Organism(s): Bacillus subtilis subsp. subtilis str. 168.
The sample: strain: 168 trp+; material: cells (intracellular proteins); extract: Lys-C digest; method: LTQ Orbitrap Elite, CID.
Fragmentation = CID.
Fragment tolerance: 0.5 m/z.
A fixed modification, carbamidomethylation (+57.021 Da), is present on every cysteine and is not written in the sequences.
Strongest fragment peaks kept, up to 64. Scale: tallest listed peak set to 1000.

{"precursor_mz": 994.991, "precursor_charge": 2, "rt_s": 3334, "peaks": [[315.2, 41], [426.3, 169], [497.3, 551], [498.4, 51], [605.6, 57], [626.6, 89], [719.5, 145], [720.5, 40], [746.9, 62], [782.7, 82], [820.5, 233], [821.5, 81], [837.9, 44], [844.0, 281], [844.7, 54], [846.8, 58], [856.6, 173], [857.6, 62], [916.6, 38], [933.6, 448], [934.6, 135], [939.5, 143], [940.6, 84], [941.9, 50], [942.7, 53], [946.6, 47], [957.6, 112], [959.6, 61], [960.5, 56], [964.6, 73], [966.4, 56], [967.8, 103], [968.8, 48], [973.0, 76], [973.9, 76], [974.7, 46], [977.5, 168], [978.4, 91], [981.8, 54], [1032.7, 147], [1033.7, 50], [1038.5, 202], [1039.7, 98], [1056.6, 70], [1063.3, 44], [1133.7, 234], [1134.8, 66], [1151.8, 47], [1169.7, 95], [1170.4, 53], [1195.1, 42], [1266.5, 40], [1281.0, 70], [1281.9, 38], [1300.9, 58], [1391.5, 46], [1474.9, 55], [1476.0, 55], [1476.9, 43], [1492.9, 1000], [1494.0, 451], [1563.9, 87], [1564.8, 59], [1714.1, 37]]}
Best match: [Delta:H(2)C(2)]-VGDQAPDFTVLTNSLEEK 85%
Calculated mass: 1987.9739 Da
Residues whose order the peaks leave open: V1-D3, P6-F8, S14-E16, E17-K18
Peak assignments: {"y5": 605.6, "y6": 719.5, "y7": 820.5, "y8": 933.6, "y9": 1032.7, "y10": 1133.7, "y13": 1492.9, "y13++": 746.9, "y14": 1563.9, "y14++": 782.7, "y15++": 846.8, "b4": 426.3, "b5": 497.3, "b8": 856.6, "b9": 957.6, "b10": 1056.6, "b11": 1169.7, "b16": 1714.1, "y8-NH3": 916.6, "y13-H2O": 1474.9, "y13-NH3": 1476.0, "b9-H2O": 939.5, "b10-H2O": 1038.5, "b11-H2O": 1151.8, "b5 isotope": 498.4, "y6 isotope": 720.5, "y7 isotope": 821.5, "b8 isotope": 857.6, "y8 isotope": 934.6, "b9-H2O isotope": 940.6, "y9 isotope": 1033.7, "y10 isotope": 1134.8, "y13-NH3 isotope": 1476.9, "y13 isotope": 1494.0, "y14 isotope": 1564.8}